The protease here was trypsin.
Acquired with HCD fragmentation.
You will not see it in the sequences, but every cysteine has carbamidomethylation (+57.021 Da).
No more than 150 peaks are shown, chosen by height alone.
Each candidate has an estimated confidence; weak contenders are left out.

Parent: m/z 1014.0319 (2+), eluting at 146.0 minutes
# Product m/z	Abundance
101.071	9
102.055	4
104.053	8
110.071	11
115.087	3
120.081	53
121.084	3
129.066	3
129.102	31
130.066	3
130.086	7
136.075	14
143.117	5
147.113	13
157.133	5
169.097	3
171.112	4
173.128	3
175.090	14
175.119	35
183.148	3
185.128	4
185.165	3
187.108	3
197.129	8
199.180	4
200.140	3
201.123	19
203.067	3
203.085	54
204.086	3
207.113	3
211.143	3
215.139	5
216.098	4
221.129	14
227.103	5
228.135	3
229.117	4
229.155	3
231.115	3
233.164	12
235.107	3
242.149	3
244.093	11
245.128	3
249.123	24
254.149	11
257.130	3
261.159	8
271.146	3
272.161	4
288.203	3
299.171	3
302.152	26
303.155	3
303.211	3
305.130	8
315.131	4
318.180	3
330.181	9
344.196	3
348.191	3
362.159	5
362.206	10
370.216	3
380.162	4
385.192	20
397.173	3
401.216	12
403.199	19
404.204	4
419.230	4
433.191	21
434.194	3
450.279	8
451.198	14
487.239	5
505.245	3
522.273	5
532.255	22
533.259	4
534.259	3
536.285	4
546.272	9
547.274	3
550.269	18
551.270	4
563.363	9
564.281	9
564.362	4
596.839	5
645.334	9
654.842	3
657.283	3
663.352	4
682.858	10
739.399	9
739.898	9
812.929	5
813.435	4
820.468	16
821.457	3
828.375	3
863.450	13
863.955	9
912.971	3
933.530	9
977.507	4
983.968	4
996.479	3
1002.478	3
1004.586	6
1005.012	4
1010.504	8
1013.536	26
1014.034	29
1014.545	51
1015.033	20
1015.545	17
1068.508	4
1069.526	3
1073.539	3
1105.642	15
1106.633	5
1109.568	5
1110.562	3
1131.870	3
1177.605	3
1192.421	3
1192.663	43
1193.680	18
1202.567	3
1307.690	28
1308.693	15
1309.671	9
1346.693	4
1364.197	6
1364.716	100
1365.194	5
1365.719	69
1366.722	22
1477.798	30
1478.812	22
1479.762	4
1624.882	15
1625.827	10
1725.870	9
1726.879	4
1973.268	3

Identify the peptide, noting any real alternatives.
  MAVTFIGN(+0.98)STAIQELFKR 0.99

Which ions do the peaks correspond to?
175.119 is y1, 303.211 is y2, 450.279 is y3, 563.363 is y4, 820.468 is y6, 1004.586 is y8, 1105.642 is y9, 1192.663 is y10, 596.839 is y10++, 1307.690 is y11, 1364.716 is y12, 682.858 is y12++, 1477.798 is y13, 739.399 is y13++, 1624.882 is y14, 812.929 is y14++, 863.450 is y15++, 203.085 is b2, 302.152 is b3, 403.199 is b4, 550.269 is b5, 663.352 is b6, 1346.693 is y12-H2O, 385.192 is b4-H2O, 532.255 is b5-H2O, 645.334 is b6-H2O, 175.090 is a2, 522.273 is a5, 1005.012 is precursor-H2O++, 1014.034 is precursor++, 143.117 is internal AV-CO, 157.133 is internal AI-CO, 171.112 is internal AV, 173.128 is internal VT-CO, 185.128 is internal AI, 201.123 is internal VT, 203.067 is internal N(+0.98)S, 221.129 is internal TF-CO, 233.164 is internal FI-CO, 242.149 is internal IQ, 249.123 is internal TF, 254.149 is internal AVT-H2O, 261.159 is internal FI, 272.161 is internal AVT, 318.180 is internal FIG, 330.181 is internal VTF-H2O, 344.196 is internal TFI-H2O, 348.191 is internal VTF, 362.206 is internal TFI, 419.230 is internal AVTF, 101.071 is immonium Q, 102.055 is immonium E, 104.053 is immonium M, 120.081 is immonium F, 121.084 is immonium F 13C, 204.086 is b2 13C, 303.155 is b3 13C, 404.204 is b4 13C, 533.259 is b5-H2O 13C, 534.259 is b5-H2O 13C2, 551.270 is b5 13C, 564.362 is y4 13C, 739.898 is y13++ 13C, 813.435 is y14++ 13C, 863.955 is y15++ 13C, 1014.545 is precursor++ 13C, 1308.693 is y11 13C, 1365.719 is y12 13C, 1366.722 is y12 13C2, 1478.812 is y13 13C

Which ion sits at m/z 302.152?
The annotation at m/z 302.152 is b3, which stands for the first 3 residues (MAV), charge 1+.

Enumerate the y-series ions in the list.
y1, y2, y3, y4, y6, y8, y9, y10, y11, y12, y13, y14 and y15.

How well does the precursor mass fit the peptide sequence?
Theory gives m/z 1014.0352; the error is then -3.2 ppm.